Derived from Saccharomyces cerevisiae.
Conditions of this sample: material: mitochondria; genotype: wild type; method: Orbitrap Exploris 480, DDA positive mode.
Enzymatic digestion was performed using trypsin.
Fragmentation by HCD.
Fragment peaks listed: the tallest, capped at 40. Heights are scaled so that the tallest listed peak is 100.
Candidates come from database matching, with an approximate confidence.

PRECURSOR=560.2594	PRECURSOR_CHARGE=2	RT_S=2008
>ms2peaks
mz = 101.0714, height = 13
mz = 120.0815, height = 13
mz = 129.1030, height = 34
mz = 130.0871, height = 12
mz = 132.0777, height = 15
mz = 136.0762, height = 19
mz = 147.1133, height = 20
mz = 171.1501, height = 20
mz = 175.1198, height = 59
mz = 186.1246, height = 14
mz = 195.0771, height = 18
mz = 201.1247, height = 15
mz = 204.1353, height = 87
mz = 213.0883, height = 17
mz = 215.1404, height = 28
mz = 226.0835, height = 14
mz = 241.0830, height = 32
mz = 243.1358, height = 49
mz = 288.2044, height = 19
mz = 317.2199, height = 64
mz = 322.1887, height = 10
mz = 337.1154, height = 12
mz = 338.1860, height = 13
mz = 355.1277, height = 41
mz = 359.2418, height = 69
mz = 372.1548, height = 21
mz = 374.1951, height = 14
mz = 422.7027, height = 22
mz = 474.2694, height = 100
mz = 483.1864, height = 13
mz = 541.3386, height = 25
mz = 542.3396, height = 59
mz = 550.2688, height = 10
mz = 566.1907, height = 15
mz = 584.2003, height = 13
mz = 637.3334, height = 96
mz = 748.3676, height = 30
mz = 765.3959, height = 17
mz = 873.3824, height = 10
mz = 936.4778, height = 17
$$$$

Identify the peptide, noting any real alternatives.
(-17.03)-QENQYDALR (prob. 0.99)

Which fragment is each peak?
175.1198 y1+; 288.2044 y2+; 359.2418 y3+; 474.2694 y4+; 637.3334 y5+; 765.3959 y6+; 241.0830 b2+; 355.1277 b3+; 483.1864 b4+; 748.3676 y6-NH3+; 374.1951 y6-H2O++; 337.1154 b3-H2O+; 213.0883 a2+; 372.1548 internal ENQ; 101.0714 Imm-Q; 136.0762 Imm-Y

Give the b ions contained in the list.
b2, b3 and b4.